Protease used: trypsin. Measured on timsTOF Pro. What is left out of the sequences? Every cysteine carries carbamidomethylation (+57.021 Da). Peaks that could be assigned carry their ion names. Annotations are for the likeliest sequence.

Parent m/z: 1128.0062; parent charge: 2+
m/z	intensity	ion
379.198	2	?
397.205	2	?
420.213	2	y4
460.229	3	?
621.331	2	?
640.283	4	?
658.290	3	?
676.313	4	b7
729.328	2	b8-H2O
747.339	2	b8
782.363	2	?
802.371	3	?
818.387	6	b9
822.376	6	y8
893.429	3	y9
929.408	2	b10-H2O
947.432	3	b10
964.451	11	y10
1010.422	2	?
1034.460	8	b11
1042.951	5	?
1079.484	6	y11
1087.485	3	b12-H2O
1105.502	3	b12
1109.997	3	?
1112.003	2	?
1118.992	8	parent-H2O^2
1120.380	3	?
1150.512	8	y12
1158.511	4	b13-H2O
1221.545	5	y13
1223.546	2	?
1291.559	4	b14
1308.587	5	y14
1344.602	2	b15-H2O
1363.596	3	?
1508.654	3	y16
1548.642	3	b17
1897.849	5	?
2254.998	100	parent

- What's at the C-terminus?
  K, that is, lysine.

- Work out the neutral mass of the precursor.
  It is 2253.998 Da, since (m/z − 1.00728) × 2 gives that value.

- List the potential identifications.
  TASVTDTAAESAADAADSLSDSAK (confidence 0.99)

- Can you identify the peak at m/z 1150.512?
  The annotation at m/z 1150.512 is y12, which stands for the last 12 residues (ADAADSLSDSAK), charge 1+.